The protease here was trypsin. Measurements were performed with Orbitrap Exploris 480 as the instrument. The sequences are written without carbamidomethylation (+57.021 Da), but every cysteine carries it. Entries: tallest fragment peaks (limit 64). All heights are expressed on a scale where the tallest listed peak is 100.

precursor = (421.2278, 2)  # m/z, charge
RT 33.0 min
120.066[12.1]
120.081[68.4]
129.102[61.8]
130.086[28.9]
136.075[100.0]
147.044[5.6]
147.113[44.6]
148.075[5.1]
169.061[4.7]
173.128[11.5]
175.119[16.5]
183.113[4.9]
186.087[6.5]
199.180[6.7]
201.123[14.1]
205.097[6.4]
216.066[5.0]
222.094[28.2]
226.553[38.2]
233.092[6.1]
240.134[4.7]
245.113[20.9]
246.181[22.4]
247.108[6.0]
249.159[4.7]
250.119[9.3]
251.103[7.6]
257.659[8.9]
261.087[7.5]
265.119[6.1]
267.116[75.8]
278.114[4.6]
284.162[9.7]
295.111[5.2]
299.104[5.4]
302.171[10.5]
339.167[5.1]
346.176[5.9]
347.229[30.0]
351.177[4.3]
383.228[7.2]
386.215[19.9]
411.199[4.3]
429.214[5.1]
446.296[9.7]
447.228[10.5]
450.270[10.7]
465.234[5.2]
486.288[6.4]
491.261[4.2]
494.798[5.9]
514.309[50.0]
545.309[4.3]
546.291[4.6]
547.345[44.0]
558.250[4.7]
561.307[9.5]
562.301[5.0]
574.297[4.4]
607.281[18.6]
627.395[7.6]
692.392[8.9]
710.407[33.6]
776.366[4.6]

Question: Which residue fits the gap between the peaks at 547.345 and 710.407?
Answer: For a gap of 163.062, the match is tyrosine (Y), with residue mass 163.063.

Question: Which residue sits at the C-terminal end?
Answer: K, that is, lysine.

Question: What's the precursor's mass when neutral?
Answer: (m/z − 1.00728) × 2 = 840.441 Da.

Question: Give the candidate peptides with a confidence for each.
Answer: MYTVTVK, confident

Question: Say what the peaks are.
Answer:
| m/z | ion |
|---|---|
| 147.11 | y1 |
| 246.18 | y2 |
| 347.23 | y3 |
| 446.30 | y4 |
| 547.35 | y5 |
| 710.41 | y6 |
| 295.11 | b2 |
| 129.10 | y1-H2O |
| 130.09 | y1-NH3 |
| 692.39 | y6-H2O |
| 267.12 | a2 |
| 284.16 | int(TVT-H2O) |
| 302.17 | int(TVT) |
| 465.23 | int(YTVT) |
| 136.08 | imm(Y) |

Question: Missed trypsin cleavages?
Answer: No missed sites.